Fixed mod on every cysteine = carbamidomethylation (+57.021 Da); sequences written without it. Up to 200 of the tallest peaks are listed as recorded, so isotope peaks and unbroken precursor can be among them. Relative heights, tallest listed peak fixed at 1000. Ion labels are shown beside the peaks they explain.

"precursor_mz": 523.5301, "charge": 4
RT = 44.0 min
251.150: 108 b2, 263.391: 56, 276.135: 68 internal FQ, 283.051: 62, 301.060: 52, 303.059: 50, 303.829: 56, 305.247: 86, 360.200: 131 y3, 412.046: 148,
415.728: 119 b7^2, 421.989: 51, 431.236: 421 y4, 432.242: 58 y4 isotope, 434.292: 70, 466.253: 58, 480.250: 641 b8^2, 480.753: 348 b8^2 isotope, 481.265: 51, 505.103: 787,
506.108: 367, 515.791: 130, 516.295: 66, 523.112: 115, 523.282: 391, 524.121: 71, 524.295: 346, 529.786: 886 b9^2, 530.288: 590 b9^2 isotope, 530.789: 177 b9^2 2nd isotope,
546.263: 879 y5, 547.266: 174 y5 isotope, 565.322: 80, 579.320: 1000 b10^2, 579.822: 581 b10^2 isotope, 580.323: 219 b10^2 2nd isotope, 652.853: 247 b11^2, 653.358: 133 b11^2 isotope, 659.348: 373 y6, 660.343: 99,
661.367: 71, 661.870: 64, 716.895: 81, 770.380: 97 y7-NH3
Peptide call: HLSELLHEVVFQLDAQGR (0.99)
Modifications: none
Precursor mass error: +0.2 ppm
Bonds covered: 10 of 17
Neutral mass: 2090.091 Da

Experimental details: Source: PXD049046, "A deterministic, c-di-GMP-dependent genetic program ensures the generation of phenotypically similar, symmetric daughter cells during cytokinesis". Species sampled: Myxococcus xanthus. Sample details: material: cells; treatment: biotin 100 µM and cephalexin 35 µg/ml; time: 4 h; medium: 1% CTT liquid medium; extract: streptavidin enrichment of biotinylated proteins, on-bead tryptic digest. Proteins were subjected to digestion with trypsin. Run on Orbitrap Exploris 480, fragmented with HCD.